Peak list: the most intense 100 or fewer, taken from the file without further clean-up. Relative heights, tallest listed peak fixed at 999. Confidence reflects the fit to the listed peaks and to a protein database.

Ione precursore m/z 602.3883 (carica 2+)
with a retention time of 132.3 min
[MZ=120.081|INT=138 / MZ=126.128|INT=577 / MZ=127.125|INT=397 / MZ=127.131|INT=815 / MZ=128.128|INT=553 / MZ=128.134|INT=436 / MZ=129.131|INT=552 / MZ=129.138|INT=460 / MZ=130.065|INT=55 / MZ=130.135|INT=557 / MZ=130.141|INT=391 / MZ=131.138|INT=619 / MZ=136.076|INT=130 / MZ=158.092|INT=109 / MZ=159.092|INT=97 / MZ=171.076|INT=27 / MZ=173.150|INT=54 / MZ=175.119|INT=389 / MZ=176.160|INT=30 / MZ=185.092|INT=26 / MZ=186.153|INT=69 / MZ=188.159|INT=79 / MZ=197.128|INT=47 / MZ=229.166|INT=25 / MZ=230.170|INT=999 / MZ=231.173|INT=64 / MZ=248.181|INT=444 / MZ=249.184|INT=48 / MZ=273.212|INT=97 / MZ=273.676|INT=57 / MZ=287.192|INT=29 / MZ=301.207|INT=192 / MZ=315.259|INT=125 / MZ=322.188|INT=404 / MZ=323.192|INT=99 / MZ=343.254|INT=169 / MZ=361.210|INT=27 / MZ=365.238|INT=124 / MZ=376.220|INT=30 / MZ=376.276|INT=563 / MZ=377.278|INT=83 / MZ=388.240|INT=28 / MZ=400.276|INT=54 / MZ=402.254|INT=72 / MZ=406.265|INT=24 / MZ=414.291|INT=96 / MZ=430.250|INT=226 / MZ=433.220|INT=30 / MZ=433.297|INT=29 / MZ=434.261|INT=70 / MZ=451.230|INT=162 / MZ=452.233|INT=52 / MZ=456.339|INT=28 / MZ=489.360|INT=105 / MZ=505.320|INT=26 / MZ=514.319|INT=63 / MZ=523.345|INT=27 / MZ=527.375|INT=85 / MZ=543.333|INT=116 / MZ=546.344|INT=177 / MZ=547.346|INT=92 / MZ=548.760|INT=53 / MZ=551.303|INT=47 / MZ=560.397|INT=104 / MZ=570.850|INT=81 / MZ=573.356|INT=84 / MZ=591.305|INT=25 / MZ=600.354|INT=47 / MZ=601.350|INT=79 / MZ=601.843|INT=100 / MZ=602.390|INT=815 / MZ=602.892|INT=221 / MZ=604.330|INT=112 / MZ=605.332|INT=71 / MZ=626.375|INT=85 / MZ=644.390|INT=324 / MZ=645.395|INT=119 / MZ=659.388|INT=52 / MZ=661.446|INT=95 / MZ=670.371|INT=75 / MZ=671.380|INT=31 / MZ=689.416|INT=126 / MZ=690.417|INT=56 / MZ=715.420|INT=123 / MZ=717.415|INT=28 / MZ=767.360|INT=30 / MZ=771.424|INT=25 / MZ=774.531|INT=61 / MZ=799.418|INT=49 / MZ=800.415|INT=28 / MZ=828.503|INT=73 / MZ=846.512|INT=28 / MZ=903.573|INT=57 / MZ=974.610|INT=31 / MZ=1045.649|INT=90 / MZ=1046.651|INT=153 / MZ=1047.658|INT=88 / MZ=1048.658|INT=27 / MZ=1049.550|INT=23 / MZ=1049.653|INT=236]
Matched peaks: [(126.13, "reporter ion"), (127.13, "reporter ion"), (127.13, "reporter ion"), (128.13, "reporter ion"), (128.13, "reporter ion"), (129.13, "reporter ion"), (129.14, "reporter ion"), (130.14, "reporter ion"), (130.14, "reporter ion"), (131.14, "reporter ion"), (230.17, "cleaved tag"), (231.17, "cleaved tag 13C"), (273.21, "a1"), (301.21, "b1"), (376.28, "y1"), (377.28, "y1 13C"), (402.25, "a2"), (430.25, "b2"), (489.36, "y2"), (543.33, "b3"), (560.40, "y3"), (602.39, "parent(2+)"), (602.89, "parent(2+) 13C"), (626.38, "b4-H2O"), (661.45, "y4"), (715.42, "b5"), (774.53, "y5"), (828.50, "b6"), (903.57, "y6")]
Peptide: (+229.16)-AELTALK(+229.16), probability 0.99
Calculated mass: 1202.7640 Da; Intensity explained: 61%; Backbone bonds with an ion: 6 of 6; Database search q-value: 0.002; Precursor neutral mass: 1202.762 Da

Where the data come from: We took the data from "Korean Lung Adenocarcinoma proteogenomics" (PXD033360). This sample is of Homo sapiens origin. Sample conditions: material: lung tissue; clinical group: never-smoker lung adenocarcinoma without EGFR or ALK alteration; extract: tryptic peptides, high-pH reversed-phase fraction, global proteome; fraction: 7. Cleavage enzyme: trypsin. The fragmentation method was HCD, and the measurements were made on Q Exactive.